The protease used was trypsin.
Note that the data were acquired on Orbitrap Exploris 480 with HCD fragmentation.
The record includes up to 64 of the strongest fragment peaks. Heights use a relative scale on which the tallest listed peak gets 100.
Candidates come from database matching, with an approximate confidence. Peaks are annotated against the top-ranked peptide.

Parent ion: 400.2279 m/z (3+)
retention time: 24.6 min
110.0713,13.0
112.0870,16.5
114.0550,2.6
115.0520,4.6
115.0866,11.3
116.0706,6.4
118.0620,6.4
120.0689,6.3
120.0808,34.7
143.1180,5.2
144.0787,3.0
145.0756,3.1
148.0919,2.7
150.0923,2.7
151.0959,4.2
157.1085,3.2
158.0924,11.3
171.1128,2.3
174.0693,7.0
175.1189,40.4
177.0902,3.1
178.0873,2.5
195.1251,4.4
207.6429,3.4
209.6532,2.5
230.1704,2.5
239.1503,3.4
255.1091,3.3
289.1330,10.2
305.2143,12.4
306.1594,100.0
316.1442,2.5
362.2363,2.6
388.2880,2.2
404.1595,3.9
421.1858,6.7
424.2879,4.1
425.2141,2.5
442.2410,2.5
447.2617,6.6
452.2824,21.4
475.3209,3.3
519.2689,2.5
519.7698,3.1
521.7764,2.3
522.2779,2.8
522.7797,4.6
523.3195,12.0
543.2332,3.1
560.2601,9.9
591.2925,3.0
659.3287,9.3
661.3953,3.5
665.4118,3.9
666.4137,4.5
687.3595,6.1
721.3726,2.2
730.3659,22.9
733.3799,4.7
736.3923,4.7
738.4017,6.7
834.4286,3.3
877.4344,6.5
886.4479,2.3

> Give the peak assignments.
- y1 +R, 175.12
- y2 +M, 306.16
- y3 +D, 421.19
- b1 +(tmtpro)-F, 452.28
- b2 +A, 523.32
- b5++ +VRD, 447.26
- y1-H2O, 157.11
- y1-NH3, 158.09
- y2-NH3, 289.13
- y3-NH3, 404.16
- y4-NH3, 560.26
- y5-NH3, 659.33
- y6-NH3, 730.37
- a1, 424.29
- AV-CO internal, 143.12
- AV internal, 171.11
- AVRD internal, 442.24
- immonium R-NH3, 112.09
- immonium F, 120.08
- whole tag, 305.21

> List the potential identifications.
{"(tmtpro)-FAVRDMR": 0.99}

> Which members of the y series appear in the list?
y1, y2 and y3.

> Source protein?
Elongation factor 1-alpha 1 (EEF1A1, P68104), residues 424 to 430; number of other genes with the same peptide: 2.